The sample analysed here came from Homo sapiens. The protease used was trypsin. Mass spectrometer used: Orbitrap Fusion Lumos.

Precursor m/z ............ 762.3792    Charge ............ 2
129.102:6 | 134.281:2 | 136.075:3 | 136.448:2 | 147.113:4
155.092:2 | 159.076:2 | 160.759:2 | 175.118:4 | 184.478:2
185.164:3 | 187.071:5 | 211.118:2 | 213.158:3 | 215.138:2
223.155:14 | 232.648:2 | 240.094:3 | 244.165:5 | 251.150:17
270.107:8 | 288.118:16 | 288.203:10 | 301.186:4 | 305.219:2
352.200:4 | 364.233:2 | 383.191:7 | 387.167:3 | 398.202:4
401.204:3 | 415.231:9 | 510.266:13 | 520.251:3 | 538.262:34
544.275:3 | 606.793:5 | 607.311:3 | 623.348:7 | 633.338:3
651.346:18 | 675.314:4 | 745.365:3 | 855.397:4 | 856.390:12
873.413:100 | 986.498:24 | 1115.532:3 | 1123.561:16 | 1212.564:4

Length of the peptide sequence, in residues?
Residue count: 14.

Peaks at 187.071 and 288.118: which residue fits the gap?
A gap of 101.047 fits threonine (T), residue mass 101.048.

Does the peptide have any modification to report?
Modifications to report: none.

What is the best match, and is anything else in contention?
GETIHIPTMENGPK
Confidence in the match: 99%

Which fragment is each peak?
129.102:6 y1-H2O | 134.281:2 unassigned | 136.075:3 unassigned | 136.448:2 unassigned | 147.113:4 y1
155.092:2 unassigned | 159.076:2 a2 | 160.759:2 unassigned | 175.118:4 unassigned | 184.478:2 unassigned
185.164:3 unassigned | 187.071:5 b2 | 211.118:2 unassigned | 213.158:3 unassigned | 215.138:2 int(TI)
223.155:14 int(IH-CO) | 232.648:2 unassigned | 240.094:3 unassigned | 244.165:5 y2 | 251.150:17 int(IH)
270.107:8 b3-H2O | 288.118:16 b3 | 288.203:10 unassigned | 301.186:4 y3 | 305.219:2 unassigned
352.200:4 int(TIH) | 364.233:2 int(IHI) | 383.191:7 b4-H2O | 387.167:3 unassigned | 398.202:4 y4-NH3
401.204:3 b4 | 415.231:9 y4 | 510.266:13 a5 | 520.251:3 b5-H2O | 538.262:34 b5
544.275:3 y5 | 606.793:5 unassigned | 607.311:3 unassigned | 623.348:7 a6 | 633.338:3 b6-H2O
651.346:18 b6 | 675.314:4 y6 | 745.365:3 unassigned | 855.397:4 y8-H2O | 856.390:12 y8-NH3
873.413:100 y8 | 986.498:24 y9 | 1115.532:3 unassigned | 1123.561:16 y10 | 1212.564:4 unassigned

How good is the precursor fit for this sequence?
From the calculated m/z, 762.3798, an error of -0.7 ppm follows.